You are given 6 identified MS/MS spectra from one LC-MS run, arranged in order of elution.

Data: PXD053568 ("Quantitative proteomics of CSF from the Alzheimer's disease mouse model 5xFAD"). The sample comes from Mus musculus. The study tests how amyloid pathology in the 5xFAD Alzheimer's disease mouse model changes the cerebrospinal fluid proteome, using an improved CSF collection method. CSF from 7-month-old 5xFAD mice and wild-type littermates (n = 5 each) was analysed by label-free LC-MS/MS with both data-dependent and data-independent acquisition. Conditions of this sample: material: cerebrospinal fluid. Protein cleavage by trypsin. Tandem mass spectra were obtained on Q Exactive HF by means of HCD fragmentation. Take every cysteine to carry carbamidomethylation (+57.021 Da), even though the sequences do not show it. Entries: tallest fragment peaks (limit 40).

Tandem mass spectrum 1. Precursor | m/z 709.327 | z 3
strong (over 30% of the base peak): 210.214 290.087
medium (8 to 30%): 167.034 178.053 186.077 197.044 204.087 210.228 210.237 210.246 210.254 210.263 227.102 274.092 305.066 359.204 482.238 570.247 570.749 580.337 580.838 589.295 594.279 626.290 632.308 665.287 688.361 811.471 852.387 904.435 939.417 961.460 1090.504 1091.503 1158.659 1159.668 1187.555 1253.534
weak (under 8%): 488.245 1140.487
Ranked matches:
1. SSAHVGSPESPEGSEVTEPSR	0.99
Matched peaks: 359.20 [y_3], 482.24 [b_5], 488.25 [y_4], 589.30 [y_5], 594.28 [y_11^2], 626.29 [b_7], 688.36 [y_6], 852.39 [b_9], 904.44 [y_8], 939.42 [b_10], 961.46 [y_9], 1090.50 [y_10], 1091.50 [y_10 isotope], 1187.56 [y_11]

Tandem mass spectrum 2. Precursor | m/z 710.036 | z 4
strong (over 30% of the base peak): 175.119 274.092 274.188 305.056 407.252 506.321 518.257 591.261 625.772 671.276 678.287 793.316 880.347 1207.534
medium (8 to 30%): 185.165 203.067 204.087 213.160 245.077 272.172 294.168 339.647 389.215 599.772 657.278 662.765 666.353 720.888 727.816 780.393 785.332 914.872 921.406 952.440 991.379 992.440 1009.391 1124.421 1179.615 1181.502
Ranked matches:
1. RHLVCNGDNDCLDGSDESDCEDVR	0.99
Matched peaks: 175.12 [y_1], 185.17 [internal LV-CO], 203.07 [internal SD], 213.16 [internal LV], 245.08 [internal DE], 274.19 [y_2], 294.17 [b_2], 339.65 [y_5^2], 389.22 [y_3], 407.25 [b_3], 506.32 [b_4], 518.26 [y_4], 591.26 [b_10^2], 662.77 [b_11-NH3^2], 666.35 [b_5], 671.28 [b_11^2], 678.29 [y_5], 727.82 [b_12^2], 780.39 [b_6], 785.33 [b_13^2], 793.32 [y_6], 880.35 [y_7], 914.87 [b_16^2], 952.44 [b_8], 991.38 [y_8-H2O], 1009.39 [y_8], 1124.42 [y_9]

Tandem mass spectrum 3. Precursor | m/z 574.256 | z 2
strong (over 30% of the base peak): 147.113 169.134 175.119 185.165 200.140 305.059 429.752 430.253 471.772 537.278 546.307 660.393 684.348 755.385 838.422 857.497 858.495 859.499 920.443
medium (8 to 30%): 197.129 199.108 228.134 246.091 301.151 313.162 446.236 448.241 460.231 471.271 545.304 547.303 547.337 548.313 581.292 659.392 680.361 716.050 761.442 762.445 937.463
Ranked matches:
1. MNM[+15.9949]AFGGTFR	0.98
Matched peaks: 175.12 [y_1], 246.09 [b_2], 537.28 [y_5], 684.35 [y_6], 755.39 [y_7], 838.42 [y_8-CH4SO]

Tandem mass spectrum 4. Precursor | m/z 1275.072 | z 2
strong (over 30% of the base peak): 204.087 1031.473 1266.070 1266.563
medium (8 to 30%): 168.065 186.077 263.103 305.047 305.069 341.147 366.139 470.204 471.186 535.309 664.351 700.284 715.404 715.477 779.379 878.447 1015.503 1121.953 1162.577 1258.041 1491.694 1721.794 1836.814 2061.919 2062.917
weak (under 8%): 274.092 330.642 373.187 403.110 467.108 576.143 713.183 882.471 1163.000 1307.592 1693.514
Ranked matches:
1. QPFDPENTEEAEFHVDESTTVK	0.90
Matched peaks: 263.10 [internal FD], 341.15 [internal PEN], 373.19 [b_3], 470.20 [b_4-H2O], 471.19 [b_4-NH3], 535.31 [y_5], 664.35 [y_6], 700.28 [internal PENTEE], 779.38 [y_7], 878.45 [y_8], 1015.50 [y_9], 1031.47 [y_18^2], 1162.58 [y_10], 1266.07 [p-H2O^2], 1266.56 [p-NH3^2], 1491.69 [y_13], 1721.79 [y_15], 2061.92 [y_18], 2062.92 [y_18 isotope]

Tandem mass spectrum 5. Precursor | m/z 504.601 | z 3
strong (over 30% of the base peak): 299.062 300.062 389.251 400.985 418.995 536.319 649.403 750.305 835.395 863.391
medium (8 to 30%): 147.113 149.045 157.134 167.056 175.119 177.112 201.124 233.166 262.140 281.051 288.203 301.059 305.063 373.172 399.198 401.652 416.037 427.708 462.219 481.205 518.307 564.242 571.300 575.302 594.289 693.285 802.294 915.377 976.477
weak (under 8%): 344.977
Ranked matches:
1. ERYDEGLLFTIR	0.99
Matched peaks: 175.12 [y_1], 288.20 [y_2], 389.25 [y_3], 518.31 [y_4-H2O], 536.32 [y_4], 564.24 [b_4], 649.40 [y_5], 693.29 [b_5], 750.31 [b_6], 835.40 [a_7], 863.39 [b_7], 976.48 [b_8]

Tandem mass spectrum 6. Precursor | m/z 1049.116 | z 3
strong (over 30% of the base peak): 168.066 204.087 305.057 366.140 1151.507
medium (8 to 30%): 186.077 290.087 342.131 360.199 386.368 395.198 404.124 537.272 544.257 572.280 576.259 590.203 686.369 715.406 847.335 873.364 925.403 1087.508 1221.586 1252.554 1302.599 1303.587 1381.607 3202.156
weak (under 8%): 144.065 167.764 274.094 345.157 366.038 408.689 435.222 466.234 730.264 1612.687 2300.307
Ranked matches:
1. CDQWSAVSGGALACATEETPEDCIAATM[+15.9949]K	0.90
Matched peaks: 342.13 [internal PED], 345.16 [internal WSA], 395.20 [y_3], 404.12 [b_3], 466.23 [y_4], 537.27 [y_5], 544.26 [y_10-CH4SO^2], 576.26 [y_10^2], 590.20 [b_4], 730.26 [b_6-H2O], 847.34 [b_7], 925.40 [y_8], 1087.51 [y_10-CH4SO], 1151.51 [y_10], 1252.55 [y_11], 1303.59 [b_13], 1381.61 [y_12]